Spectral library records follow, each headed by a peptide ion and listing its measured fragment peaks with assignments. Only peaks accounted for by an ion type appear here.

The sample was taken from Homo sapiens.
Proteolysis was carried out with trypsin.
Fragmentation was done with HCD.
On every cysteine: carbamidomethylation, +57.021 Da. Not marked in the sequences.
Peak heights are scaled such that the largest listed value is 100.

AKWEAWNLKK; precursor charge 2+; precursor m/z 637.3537
129.10; 100 <y1-18>
130.09; 4 <y1-17>
147.11; 8 <y1>
159.09; 9 <immonium W>
183.11; 5 <b2-17>
200.14; 26 <b2>
228.13; 1 <internal NL>
242.19; 3 <internal LK>
257.20; 2 <y2-18>
258.12; 1 <internal AW>
275.21; 7 <y2>
288.13; 1 <internal WE-28>
301.13; 3 <internal WN>
316.13; 4 <internal WE>
358.22; 2 <a3>
368.21; 2 <b3-18>
369.19; 1 <b3-17>
372.17; 5 <internal AWN>
386.22; 12 <b3>
387.17; 5 <internal WEA>
388.29; 4 <y3>
414.21; 2 <internal WNL>
485.25; 3 <internal AWNL>
501.21; 2 <internal EAWN>
502.33; 6 <y4>
515.26; 4 <b4>
529.28; 4 <y8-17^2+>
537.79; 6 <y8^2+>
569.27; 1 <b5-17>
586.30; 4 <b5>
593.32; 2 <y9-17^2+>
601.84; 8 <y9^2+>
628.35; 2 <prec-18^2+>
628.85; 2 <prec-17^2+>
688.41; 9 <y5>
742.42; 1 <y6-17>
759.45; 19 <y6>
772.37; 3 <b6>
870.49; 3 <y7-18>
886.42; 2 <b7>
888.49; 24 <y7>
999.50; 4 <b8>
1056.56; 2 <y8-18>
1057.55; 4 <y8-17>
1074.57; 54 <y8>
Probability correct: 99%

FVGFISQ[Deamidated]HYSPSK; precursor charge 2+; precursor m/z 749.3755
110.07; 3 <immonium H>
120.08; 58 <immonium F>
129.10; 4 <y1-18>
130.09; 3 <y1-17>
147.11; 8 <y1>
177.10; 6 <internal GF-28>
205.10; 5 <internal GF>
219.15; 100 <a2>
234.15; 6 <y2>
247.14; 36 <b2>
304.17; 36 <b3>
313.19; 3 <y3-18>
318.18; 5 <internal GFI>
331.20; 28 <y3>
354.14; 4 <internal SQ[Deamidated]H>
388.16; 2 <internal HYS>
417.25; 3 <internal VGFI>
418.23; 22 <y4>
423.24; 22 <a4>
451.24; 11 <b4>
467.72; 6 <y8^2+>
517.20; 4 <internal SQ[Deamidated]HY>
524.26; 8 <y9^2+>
581.30; 13 <y5>
597.79; 5 <y10^2+>
617.30; 3 <y11-18^2+>
626.31; 35 <y11^2+>
675.84; 11 <y12^2+>
718.35; 18 <y6>
740.37; 3 <prec-18^2+>
847.40; 9 <y7>
916.41; 4 <y8-18>
934.43; 60 <y8>
1029.50; 4 <y9-18>
1047.51; 34 <y9>
1052.52; 3 <a9>
1080.52; 5 <b9>
1149.53; 2 <b10-18>
1167.55; 8 <b10>
1194.58; 7 <y10>
1233.59; 6 <y11-18>
1251.61; 69 <y11>
1351.64; 3 <b12>
Probability correct: 99%

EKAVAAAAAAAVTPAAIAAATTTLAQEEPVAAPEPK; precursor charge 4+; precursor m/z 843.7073
240.13; 30 <b2-18>
244.17; 39 <y2>
268.17; 7 <internal PVA>
285.16; 9 <internal AAAA>
339.20; 8 <internal PVAA>
341.18; 7 <internal TPAA>
353.22; 11 <internal PAAI>
392.22; 18 <b9^2+>
404.73; 19 <y8^2+>
424.25; 9 <internal PAAIA>
427.74; 24 <b10^2+>
463.26; 19 <b11^2+>
470.26; 67 <y4>
495.29; 14 <internal PAAIAA>
512.79; 11 <b12^2+>
541.30; 44 <y5>
552.31; 8 <b6-18>
554.31; 7 <b13-18^2+>
563.31; 18 <b13^2+>
570.32; 8 <b6>
588.80; 8 <y11-18^2+>
611.84; 7 <b14^2+>
612.33; 35 <y6>
641.36; 14 <b7>
647.36; 8 <b15^2+>
682.88; 9 <b16^2+>
694.39; 7 <b8-18>
712.40; 19 <b8>
739.42; 9 <b17^2+>
783.44; 24 <b9>
808.45; 100 <y8>
854.47; 37 <b10>
925.51; 51 <b11>
937.50; 47 <y9>
1024.58; 30 <b12>
1066.54; 51 <y10>
1107.61; 9 <b13-18>
1125.62; 35 <b13>
1177.57; 18 <y11-17>
1194.60; 47 <y11>
1265.63; 63 <y12>
1378.72; 17 <y13>
1479.77; 16 <y14>
1580.81; 13 <y15>
1681.86; 14 <y16>
1752.89; 10 <y17>
1823.93; 8 <y18>
Probability correct: 99%

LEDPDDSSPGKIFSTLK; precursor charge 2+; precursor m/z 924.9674
120.08; 8 <immonium F>
129.10; 8 <y1-18>
147.11; 9 <y1>
213.09; 4 <internal DP>
215.14; 11 <a2>
243.13; 13 <b2>
328.11; 18 <internal DPD>
358.16; 15 <b3>
361.24; 4 <y3>
443.14; 8 <internal DPDD>
448.28; 9 <y4>
502.18; 6 <internal PDDSS>
595.35; 15 <y5>
640.35; 8 <y12^2+>
685.27; 7 <b6>
708.43; 9 <y6>
737.38; 14 <y14-18^2+>
746.39; 100 <y14^2+>
794.90; 4 <y15-18^2+>
795.39; 4 <y15-17^2+>
803.90; 29 <y15^2+>
859.34; 4 <b8>
868.42; 7 <y16^2+>
915.96; 8 <prec-18^2+>
990.60; 47 <y9>
1077.64; 13 <y10>
1164.67; 11 <y11>
1279.69; 9 <y12>
1394.72; 3 <y13>
1491.77; 13 <y14>
Probability correct: 99%